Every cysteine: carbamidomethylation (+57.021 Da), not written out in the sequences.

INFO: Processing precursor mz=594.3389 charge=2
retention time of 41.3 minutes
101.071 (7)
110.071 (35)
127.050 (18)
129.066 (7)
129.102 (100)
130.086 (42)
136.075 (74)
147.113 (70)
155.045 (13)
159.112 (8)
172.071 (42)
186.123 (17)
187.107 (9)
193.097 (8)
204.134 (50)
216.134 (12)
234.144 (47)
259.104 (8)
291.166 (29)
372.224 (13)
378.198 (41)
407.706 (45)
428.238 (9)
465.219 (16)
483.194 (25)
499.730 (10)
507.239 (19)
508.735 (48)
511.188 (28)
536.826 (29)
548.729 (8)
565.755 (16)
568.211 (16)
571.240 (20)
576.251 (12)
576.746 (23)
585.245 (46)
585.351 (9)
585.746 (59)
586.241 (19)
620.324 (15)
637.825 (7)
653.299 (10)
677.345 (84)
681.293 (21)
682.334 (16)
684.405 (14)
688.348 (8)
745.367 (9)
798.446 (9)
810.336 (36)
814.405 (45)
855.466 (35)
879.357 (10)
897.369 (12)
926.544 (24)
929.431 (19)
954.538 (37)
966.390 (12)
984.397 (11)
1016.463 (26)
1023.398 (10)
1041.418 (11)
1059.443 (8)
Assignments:
ion	m/z
y1	147.11
y2	234.14
y10 2+	536.83
b6	684.41
b7	798.45
b8	855.47
b8 2+	428.24
b9	954.54
y1-H2O	129.10
y1-NH3	130.09
y2-H2O	216.13
y4-H2O	372.22
a9	926.54
Rank 1: DRTVIVNGVSK
Conf.: 0.99
Mods: none
Calculated monoisotopic mass: 1186.6670 Da
Error: -3.1 ppm
Matched intensity: 27%
Backbone bonds with an ion: 6 of 10
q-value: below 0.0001
Precursor neutral mass: 1186.663 Da
Stretches of unproven order: R2-V6

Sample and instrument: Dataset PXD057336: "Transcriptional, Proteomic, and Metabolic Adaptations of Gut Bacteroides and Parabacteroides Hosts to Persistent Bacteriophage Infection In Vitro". The protease here was trypsin. Fragment spectra were generated by HCD and measured on Orbitrap Exploris 480.